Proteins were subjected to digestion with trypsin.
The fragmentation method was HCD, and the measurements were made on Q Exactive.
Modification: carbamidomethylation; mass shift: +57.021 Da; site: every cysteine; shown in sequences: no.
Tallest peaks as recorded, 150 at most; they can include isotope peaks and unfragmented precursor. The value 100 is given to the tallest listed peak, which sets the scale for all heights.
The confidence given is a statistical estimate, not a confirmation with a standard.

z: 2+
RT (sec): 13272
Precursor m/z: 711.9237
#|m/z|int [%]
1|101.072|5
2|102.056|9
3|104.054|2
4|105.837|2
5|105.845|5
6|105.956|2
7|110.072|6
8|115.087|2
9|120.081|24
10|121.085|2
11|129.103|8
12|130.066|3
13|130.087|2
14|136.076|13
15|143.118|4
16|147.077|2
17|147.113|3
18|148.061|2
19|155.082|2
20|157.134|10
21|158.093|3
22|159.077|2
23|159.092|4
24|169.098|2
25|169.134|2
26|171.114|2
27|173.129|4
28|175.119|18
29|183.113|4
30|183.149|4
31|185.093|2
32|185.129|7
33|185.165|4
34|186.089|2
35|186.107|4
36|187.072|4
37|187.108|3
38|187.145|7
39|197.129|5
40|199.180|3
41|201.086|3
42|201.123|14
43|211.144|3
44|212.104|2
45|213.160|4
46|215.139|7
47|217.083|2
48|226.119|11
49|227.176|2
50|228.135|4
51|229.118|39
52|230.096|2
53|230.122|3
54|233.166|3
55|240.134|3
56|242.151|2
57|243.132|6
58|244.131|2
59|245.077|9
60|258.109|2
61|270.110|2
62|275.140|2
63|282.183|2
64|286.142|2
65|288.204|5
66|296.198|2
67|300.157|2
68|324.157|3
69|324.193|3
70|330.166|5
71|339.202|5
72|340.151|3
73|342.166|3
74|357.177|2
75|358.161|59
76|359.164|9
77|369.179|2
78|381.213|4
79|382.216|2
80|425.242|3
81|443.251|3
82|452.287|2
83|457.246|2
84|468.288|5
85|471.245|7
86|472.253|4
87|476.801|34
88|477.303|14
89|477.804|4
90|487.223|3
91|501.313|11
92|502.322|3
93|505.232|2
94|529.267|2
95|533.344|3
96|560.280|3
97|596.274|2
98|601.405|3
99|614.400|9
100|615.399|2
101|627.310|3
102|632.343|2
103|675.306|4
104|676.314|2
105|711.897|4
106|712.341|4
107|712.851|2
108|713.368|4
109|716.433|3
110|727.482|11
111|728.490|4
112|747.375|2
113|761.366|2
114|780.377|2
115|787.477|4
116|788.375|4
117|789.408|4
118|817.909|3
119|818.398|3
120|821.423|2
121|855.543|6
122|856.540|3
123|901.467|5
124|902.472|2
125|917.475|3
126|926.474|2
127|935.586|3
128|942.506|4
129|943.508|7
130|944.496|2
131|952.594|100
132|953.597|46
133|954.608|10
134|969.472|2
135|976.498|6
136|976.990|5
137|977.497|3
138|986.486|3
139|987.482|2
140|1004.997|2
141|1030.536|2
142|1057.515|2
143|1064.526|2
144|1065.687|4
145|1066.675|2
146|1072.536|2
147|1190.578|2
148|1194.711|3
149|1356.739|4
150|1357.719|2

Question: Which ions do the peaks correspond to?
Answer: immonium Q (101.072), immonium E (102.056), y1-NH3 (158.093), y1 (175.119), internal LP-CO (183.149), internal VL-CO (185.165), internal LI-CO (199.180), a2 (201.123), internal LP (211.144), internal VL (213.160), internal EL-CO (215.139), internal DE-CO (217.083), internal PQ (226.119), internal LI (227.176), internal IN (228.135), b2 (229.118), b2 iso1 (230.122), internal QL (242.151), internal EL (243.132), internal DE (245.077), y2 (288.204), a3 (330.166), internal LPQ (339.202), b3-H2O (340.151), b3 (358.161), b3 iso1 (359.164), a4 (443.251), internal LPQL (452.287), y8-NH3++ (468.288), b4 (471.245), y8++ (476.801), y8++ iso1 (477.303), y8++ iso2 (477.804), y4 (501.313), y9++ (533.344), y5 (614.400), y5 iso1 (615.399), y6 (727.482), y6 iso1 (728.490), y7 (855.543), y7 iso1 (856.540), y8 (952.594), y8 iso1 (953.597), y8 iso2 (954.608), y9 (1065.687), y10 (1194.711)

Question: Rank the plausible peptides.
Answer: LDELPQLINVLR, probability 99%

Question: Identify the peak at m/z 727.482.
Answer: The peak at m/z 727.482 comes from y6, that is, the last 6 residues (LINVLR), charge 1+.

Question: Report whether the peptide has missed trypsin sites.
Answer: None present.

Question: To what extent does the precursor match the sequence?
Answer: The theoretical m/z is 711.9194, which gives an error of +6.1 ppm.